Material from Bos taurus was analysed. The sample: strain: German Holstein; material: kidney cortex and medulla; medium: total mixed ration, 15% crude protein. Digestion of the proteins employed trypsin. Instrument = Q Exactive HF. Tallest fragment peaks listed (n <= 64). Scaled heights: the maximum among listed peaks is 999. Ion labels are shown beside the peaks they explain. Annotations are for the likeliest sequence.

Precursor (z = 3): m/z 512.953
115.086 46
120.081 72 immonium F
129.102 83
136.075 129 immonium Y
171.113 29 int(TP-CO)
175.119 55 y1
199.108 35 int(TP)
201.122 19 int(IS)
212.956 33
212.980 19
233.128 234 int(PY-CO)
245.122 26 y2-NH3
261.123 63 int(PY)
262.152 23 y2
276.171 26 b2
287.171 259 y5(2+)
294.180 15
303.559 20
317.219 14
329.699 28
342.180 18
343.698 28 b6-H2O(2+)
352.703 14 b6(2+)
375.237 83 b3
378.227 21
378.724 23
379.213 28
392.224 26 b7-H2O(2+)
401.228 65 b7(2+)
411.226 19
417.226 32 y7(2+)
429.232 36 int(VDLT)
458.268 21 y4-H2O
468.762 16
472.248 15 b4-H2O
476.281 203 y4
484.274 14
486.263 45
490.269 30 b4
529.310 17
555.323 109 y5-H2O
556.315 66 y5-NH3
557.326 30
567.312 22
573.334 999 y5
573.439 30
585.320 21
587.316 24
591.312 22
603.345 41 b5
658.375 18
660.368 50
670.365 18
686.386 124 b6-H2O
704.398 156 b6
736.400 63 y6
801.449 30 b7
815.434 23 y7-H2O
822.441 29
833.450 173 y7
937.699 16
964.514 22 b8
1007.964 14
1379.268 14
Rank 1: FKVDLTPYPTISR [99%]
Formula: C72H113N17O20
Backbone bonds with an ion: 10 of 12
Species: Bos taurus
Measured neutral mass: 1535.837 Da